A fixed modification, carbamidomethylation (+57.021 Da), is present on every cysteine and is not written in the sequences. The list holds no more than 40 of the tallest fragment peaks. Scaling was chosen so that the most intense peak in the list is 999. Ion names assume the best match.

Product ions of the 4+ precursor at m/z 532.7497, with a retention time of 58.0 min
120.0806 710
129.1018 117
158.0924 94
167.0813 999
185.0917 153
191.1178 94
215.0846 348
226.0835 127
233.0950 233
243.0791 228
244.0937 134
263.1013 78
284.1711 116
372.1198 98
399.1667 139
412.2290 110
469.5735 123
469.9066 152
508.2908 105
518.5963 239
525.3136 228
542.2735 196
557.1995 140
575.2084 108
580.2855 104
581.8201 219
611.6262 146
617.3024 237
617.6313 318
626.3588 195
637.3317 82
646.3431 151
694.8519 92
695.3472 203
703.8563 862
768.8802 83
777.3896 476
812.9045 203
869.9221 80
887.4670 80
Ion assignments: {"284.1711": "y2", "412.2290": "y3", "525.3136": "y4", "626.3588": "y5", "887.4670": "y7", "508.2908": "y8++", "581.8201": "y9++", "646.3431": "y10++", "703.8563": "y11++", "469.5735": "y11+++", "777.3896": "y12++", "518.5963": "y12+++", "812.9045": "y13++", "542.2735": "y13+++", "869.9221": "y14++", "580.2855": "y14+++", "575.2084": "b5", "129.1018": "y1-H2O", "637.3317": "y10-H2O++", "694.8519": "y11-H2O++", "695.3472": "y11-NH3++", "768.8802": "y12-NH3++", "243.0791": "b2-H2O", "372.1198": "b3-H2O", "557.1995": "b5-H2O", "233.0950": "a2", "226.0835": "int. EN-H2O", "244.0937": "int. EN", "263.1013": "int. FD", "120.0806": "Imm-F", "469.9066": "y11+++ isotope"}
Proposed sequence: EMENAFDEFKNFTIQHK [secure]
Mods: none
Formula: C95H138N24O30S
Error: -1.6 ppm
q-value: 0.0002
Taxon: Schizosaccharomyces pombe
Neutral mass: 2126.970 Da
Order taken from the database: E1-E3, N11-F12, H16-K17

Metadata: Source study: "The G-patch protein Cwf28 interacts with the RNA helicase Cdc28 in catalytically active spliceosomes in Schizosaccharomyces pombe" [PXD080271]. Species of origin: Schizosaccharomyces pombe. Sample conditions: strain: h- cwf28-TAP::KanMX4; genotype: Cwf28 C-terminally TAP-tagged; material: tandem affinity purification eluate from cells; treatment: bait: Cwf28-TAP; medium: YE + 5S, 32 °C; extract: tandem affinity purification, tryptic digest. The protease used was trypsin. Data were collected with HCD fragmentation on LTQ Orbitrap Elite.